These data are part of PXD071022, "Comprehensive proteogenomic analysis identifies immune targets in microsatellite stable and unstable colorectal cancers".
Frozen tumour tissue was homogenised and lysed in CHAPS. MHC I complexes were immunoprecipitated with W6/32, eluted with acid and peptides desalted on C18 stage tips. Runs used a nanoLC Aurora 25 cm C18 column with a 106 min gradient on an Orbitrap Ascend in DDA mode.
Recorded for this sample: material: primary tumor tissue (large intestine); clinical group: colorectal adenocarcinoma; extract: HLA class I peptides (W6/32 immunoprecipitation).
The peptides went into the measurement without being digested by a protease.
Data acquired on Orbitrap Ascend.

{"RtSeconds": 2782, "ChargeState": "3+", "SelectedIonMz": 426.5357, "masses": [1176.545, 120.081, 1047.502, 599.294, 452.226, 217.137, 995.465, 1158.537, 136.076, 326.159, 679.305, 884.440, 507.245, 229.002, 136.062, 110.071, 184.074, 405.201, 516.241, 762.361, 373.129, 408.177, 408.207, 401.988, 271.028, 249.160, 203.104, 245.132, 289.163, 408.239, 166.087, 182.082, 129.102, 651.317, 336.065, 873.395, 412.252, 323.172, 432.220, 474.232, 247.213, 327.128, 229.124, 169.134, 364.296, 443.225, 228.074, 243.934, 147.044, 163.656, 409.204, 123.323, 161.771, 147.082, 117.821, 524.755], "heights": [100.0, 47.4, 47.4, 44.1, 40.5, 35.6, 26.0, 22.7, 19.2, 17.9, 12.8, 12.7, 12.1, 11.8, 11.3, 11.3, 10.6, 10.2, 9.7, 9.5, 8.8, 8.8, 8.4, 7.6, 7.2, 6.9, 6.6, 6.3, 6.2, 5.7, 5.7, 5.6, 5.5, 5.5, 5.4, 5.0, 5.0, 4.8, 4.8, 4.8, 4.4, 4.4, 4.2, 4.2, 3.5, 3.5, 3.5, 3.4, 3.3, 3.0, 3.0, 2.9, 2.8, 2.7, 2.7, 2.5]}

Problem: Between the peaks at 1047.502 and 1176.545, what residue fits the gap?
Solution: The difference is 129.043, which corresponds to glutamate (E), residue mass 129.043.

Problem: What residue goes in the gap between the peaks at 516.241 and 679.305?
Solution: They sit 163.064 apart, and that matches tyrosine (Y) (residue mass 163.063).

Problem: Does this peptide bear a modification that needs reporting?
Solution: No, none to report.

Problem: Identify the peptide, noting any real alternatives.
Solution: TEREYFNRY (confidence 99%)

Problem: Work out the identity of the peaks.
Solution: 182.082 [y1], 452.226 [y3], 599.294 [y4], 762.361 [y5], 1047.502 [y7], 1176.545 [y8], 516.241 [b4], 679.305 [b5], 873.395 [y6-H2O], 1158.537 [y8-H2O], 203.104 [a2], 120.081 [imm. F], 136.076 [imm. Y]